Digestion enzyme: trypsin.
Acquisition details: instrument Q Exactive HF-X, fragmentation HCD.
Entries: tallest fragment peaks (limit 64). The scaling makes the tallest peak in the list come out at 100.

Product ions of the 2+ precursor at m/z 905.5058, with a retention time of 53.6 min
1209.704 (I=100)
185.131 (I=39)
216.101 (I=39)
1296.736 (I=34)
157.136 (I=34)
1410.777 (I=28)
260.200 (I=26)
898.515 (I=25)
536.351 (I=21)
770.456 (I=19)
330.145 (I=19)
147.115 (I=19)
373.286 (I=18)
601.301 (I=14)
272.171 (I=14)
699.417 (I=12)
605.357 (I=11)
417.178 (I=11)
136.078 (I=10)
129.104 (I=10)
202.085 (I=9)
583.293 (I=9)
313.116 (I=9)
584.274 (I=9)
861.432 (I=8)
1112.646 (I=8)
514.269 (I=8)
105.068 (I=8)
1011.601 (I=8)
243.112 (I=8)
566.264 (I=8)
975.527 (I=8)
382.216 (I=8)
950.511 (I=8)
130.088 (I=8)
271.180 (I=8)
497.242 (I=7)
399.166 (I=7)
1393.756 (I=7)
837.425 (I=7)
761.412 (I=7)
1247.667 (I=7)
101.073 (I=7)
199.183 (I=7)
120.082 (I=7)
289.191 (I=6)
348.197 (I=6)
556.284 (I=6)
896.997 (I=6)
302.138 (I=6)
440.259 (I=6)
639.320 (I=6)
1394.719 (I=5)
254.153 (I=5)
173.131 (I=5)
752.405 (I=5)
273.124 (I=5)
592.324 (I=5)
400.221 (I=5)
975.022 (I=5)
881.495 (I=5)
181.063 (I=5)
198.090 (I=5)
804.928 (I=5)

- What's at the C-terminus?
  Lysine, i.e. K.

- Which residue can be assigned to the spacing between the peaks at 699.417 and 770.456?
  The spacing comes out at 71.039. That corresponds to alanine (A), residue mass 71.037.

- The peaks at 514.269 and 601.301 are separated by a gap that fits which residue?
  They sit 87.032 apart, and that matches serine (S) (residue mass 87.032).

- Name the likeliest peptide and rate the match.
  ALSQNSPTIQAYYILK [very strong, 99%]

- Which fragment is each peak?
  101.073 = imm. Q, 129.104 = y1-H2O, 130.088 = y1-NH3, 136.078 = imm. Y, 147.115 = y1, 157.136 = a2, 185.131 = b2, 198.090 = internal SQ-H2O, 202.085 = internal NS, 216.101 = internal SQ, 243.112 = internal QN, 254.153 = b3-H2O, 260.200 = y2, 330.145 = internal SQN, 373.286 = y3, 382.216 = b4-H2O, 400.221 = b4, 417.178 = internal SQNS, 440.259 = internal PTIQ, 497.242 = b5-NH3, 514.269 = b5, 536.351 = y4, 583.293 = b6-H2O, 584.274 = b6-NH3, 601.301 = b6, 605.357 = y10(2+), 699.417 = y5, 761.412 = y13-NH3(2+), 770.456 = y6, 804.928 = y14-NH3(2+), 881.495 = y7-NH3, 896.997 = precursor-NH3(2+), 898.515 = y7, 1011.601 = y8, 1112.646 = y9, 1209.704 = y10, 1296.736 = y11, 1393.756 = y12-NH3, 1410.777 = y12

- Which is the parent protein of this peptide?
  Helix-turn-helix transcriptional regulator (C122C_1533, A0A9Q3SVL9, Leuconostoc gasicomitatum), residues 103 to 118.

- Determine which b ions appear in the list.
  b2, b4, b5 and b6.

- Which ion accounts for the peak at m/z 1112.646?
  mz=1112.646; ion=y9; description=the last 9 residues (TIQAYYILK), charge 1+

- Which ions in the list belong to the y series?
  y1, y2, y3, y4, y5, y6, y7, y8, y9, y10, y11 and y12.